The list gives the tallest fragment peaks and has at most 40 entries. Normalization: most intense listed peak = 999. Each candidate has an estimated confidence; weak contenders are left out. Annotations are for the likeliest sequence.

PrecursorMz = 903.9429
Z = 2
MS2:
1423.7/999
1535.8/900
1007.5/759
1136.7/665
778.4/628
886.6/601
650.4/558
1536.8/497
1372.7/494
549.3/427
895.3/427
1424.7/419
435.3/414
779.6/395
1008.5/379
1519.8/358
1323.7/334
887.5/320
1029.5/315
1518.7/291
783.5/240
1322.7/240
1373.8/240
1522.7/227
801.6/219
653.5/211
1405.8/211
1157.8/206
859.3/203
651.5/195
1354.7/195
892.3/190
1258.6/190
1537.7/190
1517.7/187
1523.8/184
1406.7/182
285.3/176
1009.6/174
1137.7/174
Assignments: 435.3 y3 +YPR, 549.3 y4 +N, 650.4 y5 +T, 778.4 y6 +Q, 1007.5 y8 +TQ, 1136.7 y9 +E, 1322.7 y10 +W, 1423.7 y11 +T, 1522.7 y12 +V, 285.3 b3 +NGL, 1029.5 b9, 1157.8 b10 +Q, 1258.6 b11 +T, 1372.7 b12 +N, 1535.8 b13 +Y, 1405.8 y11-H2O, 653.5 b6-H2O, 783.5 b7-NH3, 1354.7 b12-H2O, 1517.7 b13-H2O, 1518.7 b13-NH3, 895.3 p-H2O++, 651.5 y5 M+1, 779.6 y6 M+1, 1008.5 y8 M+1, 1137.7 y9 M+1, 1373.8 b12 M+1, 1424.7 y11 M+1, 1523.8 y12 M+1, 1536.8 b13 M+1
Candidate: NGLVTWETQQTNYPR - 99%
PTMs: none
Monoisotopic mass: 1805.8697 Da
Error: +0.9 ppm
Cleavages seen: 10 of 14
Precursor neutral mass: 1805.871 Da
Residues whose order the peaks leave open: N1-L3, T8-Q9, P14-R15

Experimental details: The study covers Bathymodiolus thermophilus and Bathymodiolus azoricus. Recorded for this sample: material: gill tissue. The digest was prepared with trypsin. MS2 resolution: low (0.5 m/z tolerance).